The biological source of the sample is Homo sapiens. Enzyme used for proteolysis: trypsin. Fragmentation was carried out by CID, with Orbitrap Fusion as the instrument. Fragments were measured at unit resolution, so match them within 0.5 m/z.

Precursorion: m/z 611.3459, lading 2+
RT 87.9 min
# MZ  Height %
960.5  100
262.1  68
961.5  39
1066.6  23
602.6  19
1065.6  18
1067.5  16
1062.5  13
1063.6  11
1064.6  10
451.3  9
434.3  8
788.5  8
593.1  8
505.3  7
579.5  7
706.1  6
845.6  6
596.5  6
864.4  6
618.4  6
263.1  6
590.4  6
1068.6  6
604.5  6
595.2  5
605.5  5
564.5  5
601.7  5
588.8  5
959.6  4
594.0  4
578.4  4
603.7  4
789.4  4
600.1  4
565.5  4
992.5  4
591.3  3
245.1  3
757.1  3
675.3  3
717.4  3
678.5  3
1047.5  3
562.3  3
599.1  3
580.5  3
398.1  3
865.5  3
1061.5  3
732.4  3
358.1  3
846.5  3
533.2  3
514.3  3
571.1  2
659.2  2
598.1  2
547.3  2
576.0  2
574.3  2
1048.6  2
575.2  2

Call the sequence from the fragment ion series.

A precursor at m/z 611.3459 with charge 2+ means a neutral mass of 1220.677 Da.

Here is the y series, read from the C-terminus and starting from water plus a proton (19.018):
y2 262.1: +243.1 = a gap (could be D + Q, or E + N, or G + W, or R + S, in either order)
y? 547.3: +285.2 = a gap (could be E + R, or V + W, in either order)
y? 717.4: +170.1 = a gap (could be A + V, or G + L/I, in either order)
y? 788.5: +71.1 = A
Subtract the last y ion from the whole peptide (MH+): 433.2 = E with the terminal +304.21

b fragments, read from the N-terminus, starting with one proton (1.007):
b1 434.3: +433.3 = E with the terminal +304.21
b2 505.3: +71.0 = A
b3 618.4: +113.1 = L/I
b4 675.3: +56.9 = G
b5 732.4: +57.1 = G
b6 845.6: +113.2 = L/I
b7 960.5: +114.9 = D
b8 1047.5: +87.0 = S
Delta (MH+ - H2O - last b): 156.2 = R

We match the spectrum to [TMTpro]-EALGGLDSR, calculated mass 1220.669 Da. Note that the steps do not separate L from I.

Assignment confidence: 99%
Fragment ions: y2-NH3+ 245.1, y2+ 262.1, b1+ 434.3, b2+ 505.3, y5+ 547.3, a3+ 590.4, precursor-H2O++ 602.6, b3+ 618.4, b4+ 675.3, y7+ 717.4, b5+ 732.4, y8+ 788.5, y8+ isotope 789.4, b6+ 845.6, b6+ isotope 846.5, b7+ 960.5, b7+ isotope 961.5, b8+ 1047.5, b8+ isotope 1048.6